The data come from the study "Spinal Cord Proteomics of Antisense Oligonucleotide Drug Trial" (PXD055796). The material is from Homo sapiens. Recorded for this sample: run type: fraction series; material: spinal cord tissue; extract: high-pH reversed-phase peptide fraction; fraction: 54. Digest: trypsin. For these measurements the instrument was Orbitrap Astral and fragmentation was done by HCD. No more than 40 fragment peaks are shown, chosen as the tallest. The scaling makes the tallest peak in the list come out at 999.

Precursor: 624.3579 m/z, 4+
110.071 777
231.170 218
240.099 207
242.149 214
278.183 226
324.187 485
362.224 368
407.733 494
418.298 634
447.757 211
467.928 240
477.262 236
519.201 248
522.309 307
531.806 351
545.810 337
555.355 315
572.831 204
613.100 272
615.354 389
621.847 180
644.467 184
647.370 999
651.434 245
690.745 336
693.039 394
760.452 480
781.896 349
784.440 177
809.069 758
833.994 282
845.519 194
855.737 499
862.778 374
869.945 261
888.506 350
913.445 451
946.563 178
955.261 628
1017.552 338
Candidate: [TMTpro]-IHVC[Carbamidomethyl]LYFITPTGHSLK[TMTpro]
Estimated confidence: 0.99
Intensity explained: 38%
Taxon: Homo sapiens
Observed mass: 2493.402 Da
Order taken from the database: V3-C4, F7-I8, G12-H13, S14-K16
Fragment matches:
y3 +SLK[TMTpro]	651.434
y5 +GH	845.519
y6 +T	946.563
y7++ +P	522.309
y8++ +T	572.831
y11++ +YFI	784.440
y14+++ +VC[Carbamidomethyl]L	647.370
y15+++ +H	693.039
b1 +[TMTpro]-I	418.298
b2 +H	555.355
b2++	278.183
b4++ +VC[Carbamidomethyl]	407.733
b6++ +LY	545.810
Imm-H	110.071